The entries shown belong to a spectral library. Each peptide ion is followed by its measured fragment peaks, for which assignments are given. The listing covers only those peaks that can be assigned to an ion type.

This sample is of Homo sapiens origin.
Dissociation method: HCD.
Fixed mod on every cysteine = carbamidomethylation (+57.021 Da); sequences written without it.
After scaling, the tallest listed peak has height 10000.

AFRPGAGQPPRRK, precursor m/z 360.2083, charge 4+
> 112.087, 141 <imm. R-NH3>
> 120.081, 1984 <imm. F>
> 155.081, 103 <internal-PG>
> 186.087, 125 <internal-GQ>
> 188.110, 133 <b3++>
> 191.117, 925 <a2+>
> 304.176, 859 <internal-FR>
> 318.700, 371 <y5-NH3++>
> 327.213, 279 <y5++>
> 355.208, 529 <y10+++>
> 375.213, 318 <b3+>
> 407.242, 2986 <y11+++>
> 411.197, 113 <internal-PGAGQ>
> 411.244, 133 <y7-NH3++>
> 455.272, 338 <y8++>
> 456.264, 10000 <y12+++>
> 458.249, 107 <internal-FRPG>
> 475.269, 135 <y9-NH3++>
> 483.782, 944 <y9++>
> 501.291, 103 <a5+>
> 523.796, 455 <y10-NH3++>
> 529.287, 344 <b5+>
> 532.308, 2681 <y10++>
> 539.342, 285 <y4-NH3+>
> 636.392, 668 <y5-NH3+>
Reliability: 0.99

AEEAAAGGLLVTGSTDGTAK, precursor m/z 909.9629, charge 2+
> 201.089, 5005 <b2+>
> 272.127, 722 <internal-EAA>
> 312.120, 704 <b3-H2O+>
> 330.130, 4290 <b3+>
> 376.223, 1722 <y4+>
> 383.159, 963 <b4-H2O+>
> 401.172, 3257 <b4+>
> 454.192, 1049 <b5-H2O+>
> 472.206, 1616 <b5+>
> 543.243, 1316 <b6+>
> 719.331, 959 <y8-NH3+>
> 736.351, 5552 <y8+>
> 770.375, 1503 <b9+>
> 837.398, 8330 <y9+>
> 901.459, 1199 <p-NH3++>
> 936.471, 7510 <y10+>
> 1049.553, 7637 <y11+>
> 1162.628, 1461 <y12+>
> 1219.673, 5283 <y13+>
> 1276.685, 10000 <y14+>
> 1347.728, 6836 <y15+>
Reliability: 0.99

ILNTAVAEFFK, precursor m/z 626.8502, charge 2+
> 87.056, 676 <imm. N>
> 120.081, 1399 <imm. F>
> 129.102, 683 <y1-H2O+>
> 130.086, 365 <y1-NH3+>
> 147.113, 1122 <y1+>
> 171.113, 277 <internal-AV>
> 188.103, 727 <internal-NT-CO>
> 198.087, 294 <internal-NT-H2O>
> 199.180, 10000 <a2+>
> 201.087, 261 <internal-AE>
> 216.098, 1687 <internal-NT>
> 227.175, 3994 <b2+>
> 228.134, 966 <internal-LN>
> 269.124, 362 <internal-NTA-H2O>
> 287.134, 739 <internal-NTA>
> 294.181, 1398 <y2+>
> 300.156, 314 <internal-VAE>
> 311.172, 421 <internal-LNT-H2O>
> 329.184, 371 <internal-LNT>
> 341.218, 673 <b3+>
> 348.155, 420 <internal-AEF>
> 386.203, 472 <internal-NTAV>
> 400.218, 365 <internal-LNTA>
> 441.250, 1796 <y3+>
> 504.763, 803 <y9-H2O++>
> 561.305, 310 <y10-H2O++>
> 570.291, 1122 <y4+>
> 641.329, 2717 <y5+>
> 740.396, 3120 <y6+>
> 811.434, 3044 <y7+>
> 894.464, 253 <y8-H2O+>
> 912.481, 2268 <y8+>
> 1008.516, 961 <y9-H2O+>
> 1009.503, 1324 <y9-NH3+>
> 1026.525, 5693 <y9+>
> 1122.582, 344 <y10-NH3+>
> 1139.611, 1193 <y10+>
Reliability: 0.99